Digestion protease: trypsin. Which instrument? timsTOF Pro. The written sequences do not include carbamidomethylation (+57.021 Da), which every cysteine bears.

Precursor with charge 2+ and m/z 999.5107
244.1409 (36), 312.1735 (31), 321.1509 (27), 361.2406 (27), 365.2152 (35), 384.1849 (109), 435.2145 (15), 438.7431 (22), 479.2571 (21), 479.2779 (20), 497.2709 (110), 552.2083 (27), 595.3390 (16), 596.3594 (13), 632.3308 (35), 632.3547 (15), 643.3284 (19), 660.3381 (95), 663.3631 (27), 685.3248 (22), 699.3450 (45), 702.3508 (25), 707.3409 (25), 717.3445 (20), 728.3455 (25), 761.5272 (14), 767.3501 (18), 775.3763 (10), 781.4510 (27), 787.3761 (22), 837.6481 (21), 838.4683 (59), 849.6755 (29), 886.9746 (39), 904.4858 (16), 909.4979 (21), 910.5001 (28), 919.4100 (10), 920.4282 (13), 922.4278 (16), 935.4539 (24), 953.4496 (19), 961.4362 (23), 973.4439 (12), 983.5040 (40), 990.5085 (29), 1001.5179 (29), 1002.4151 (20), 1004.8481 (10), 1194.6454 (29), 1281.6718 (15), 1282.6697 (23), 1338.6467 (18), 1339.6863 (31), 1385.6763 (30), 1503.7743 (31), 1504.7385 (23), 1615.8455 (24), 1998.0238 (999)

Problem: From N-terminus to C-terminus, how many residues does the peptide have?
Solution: 21 residues in total.

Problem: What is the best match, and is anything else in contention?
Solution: GPASALYGSDGLAGSVSFITK (almost certain)

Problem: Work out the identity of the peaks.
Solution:
precursor 1998.0238
b6 497.2709
b5 384.1849
b7 660.3381
y8 838.4683
b8-H2O 699.3450
y18++ 886.9746
y13-H2O++ 632.3308
b16-H2O 1385.6763
precursor-H2O++ 990.5085
y12 1194.6454
y3 361.2406
y7 781.4510
y13 13C 1282.6697
b6-H2O 479.2571
y9 909.4979
b8 717.3445
y5 595.3390
y13 1281.6718
b10 919.4100

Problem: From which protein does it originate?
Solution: TonB-dependent outer membrane channel HutA (hutA, A0A0H3CA06), residues 156 to 176.